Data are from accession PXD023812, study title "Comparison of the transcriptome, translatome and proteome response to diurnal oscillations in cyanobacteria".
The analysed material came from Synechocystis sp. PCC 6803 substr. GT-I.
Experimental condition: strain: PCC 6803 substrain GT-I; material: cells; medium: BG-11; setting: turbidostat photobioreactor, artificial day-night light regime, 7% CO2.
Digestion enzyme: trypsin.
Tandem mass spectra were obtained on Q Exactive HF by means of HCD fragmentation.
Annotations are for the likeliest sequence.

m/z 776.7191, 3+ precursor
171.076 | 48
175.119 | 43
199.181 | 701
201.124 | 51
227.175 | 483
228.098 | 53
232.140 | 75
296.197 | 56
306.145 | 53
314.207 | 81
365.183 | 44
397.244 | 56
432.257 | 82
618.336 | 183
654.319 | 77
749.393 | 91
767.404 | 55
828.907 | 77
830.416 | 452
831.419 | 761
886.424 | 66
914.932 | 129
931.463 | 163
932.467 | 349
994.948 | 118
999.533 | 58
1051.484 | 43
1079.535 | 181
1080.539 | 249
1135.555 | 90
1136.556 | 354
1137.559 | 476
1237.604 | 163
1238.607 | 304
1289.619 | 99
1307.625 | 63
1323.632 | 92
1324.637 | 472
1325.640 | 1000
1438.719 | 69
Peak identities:
y1+ 175.119
y2+ 232.140
y7+ 749.393
y9+ 999.533
y17++ 828.907
y18++ 886.424
y19++ 914.932
y20++ 994.948
y21++ 1051.484
b2+ 227.175
y14-NH3+ 1438.719
a2+ 199.181
Likeliest peptide: LLIC(+57.02)GN(+0.98)GGSAADAQHLAAEFVGR [90%]
Formula: C99H158N30O33S
Error: +1.1 ppm
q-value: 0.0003
Protein: Phosphoheptose isomerase (gmhA, Q55797)
Residues: 41-63
Residues the ladder does not order: G7-Q14, H15-L16, A17-V21